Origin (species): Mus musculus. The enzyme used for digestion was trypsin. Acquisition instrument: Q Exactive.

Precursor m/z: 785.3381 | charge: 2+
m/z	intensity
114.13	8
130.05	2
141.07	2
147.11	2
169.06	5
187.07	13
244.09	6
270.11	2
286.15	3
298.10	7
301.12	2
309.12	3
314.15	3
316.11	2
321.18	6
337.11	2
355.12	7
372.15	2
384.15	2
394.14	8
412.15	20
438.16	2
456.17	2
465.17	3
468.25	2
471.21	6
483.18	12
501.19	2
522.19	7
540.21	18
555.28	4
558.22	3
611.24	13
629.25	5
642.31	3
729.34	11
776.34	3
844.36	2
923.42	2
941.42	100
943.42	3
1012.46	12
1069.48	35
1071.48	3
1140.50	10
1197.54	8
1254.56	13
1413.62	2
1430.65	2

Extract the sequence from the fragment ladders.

Precursor m/z = 785.3381, charge = 2+, neutral mass = 1568.662 Da.

y ladder from the C-terminus, baseline water + proton = 19.018:
y1 147.11: +128.09 = K
y3 321.18: +174.07 = a mass that would fit S + S
y4 468.25: +147.07 = F
y5 555.28: +87.03 = S
y6 642.31: +87.03 = S
y7 729.34: +87.03 = S
y9 941.42: +212.08 = tentatively D + P, order unknown
y10 1012.46: +71.04 = A
y11 1069.48: +57.02 = G
y ion 1197.54: +128.06 = tentatively Q, or A + G, order unknown
y ion 1254.56: +57.02 = G
Whole peptide (MH+) minus the last y ion: 315.11 = tentatively E + W, order unknown

b ladder as read from the N-terminus, with a proton (1.007) as the base:
b ion 187.07: +186.06 = tentatively W, or A + D, or E + G, order unknown
b ion 316.11: +129.04 = E
b ion 558.22: +242.11 = tentatively E + L/I, or N + Q, order unknown
b ion 629.25: +71.03 = A

That gives <186.06>EG<128.06>GA<212.08>SSSF<174.07>K; these steps do not settle the rest.

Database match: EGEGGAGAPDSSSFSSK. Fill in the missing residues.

186.06 = EG (calculated 186.064)
128.06 = GA (calculated 128.059)
212.08 = PD (calculated 212.080)
174.07 = SS (calculated 174.064)
Whole peptide: calculated 1568.659 Da, measured 1568.662.

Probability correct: 99%
Peak annotations: y_1 (147.11), b_2-18 (169.06), b_2 (187.07), GEG internal (244.09), b_3-18 (298.10), GEGG internal (301.12), b_3 (316.11), y_3 (321.18), b_4-18 (355.12), b_5-18 (412.15), y_4 (468.25), y_9^2 (471.21), b_6-18 (483.18), b_7-18 (540.21), y_5 (555.28), b_7 (558.22), b_8-18 (611.24), b_8 (629.25), y_6 (642.31), y_7 (729.34), precursor-18^2 (776.34), y_9-18 (923.42), y_9 (941.42), y_10 (1012.46), y_11 (1069.48), y_13 (1197.54), y_14 (1254.56)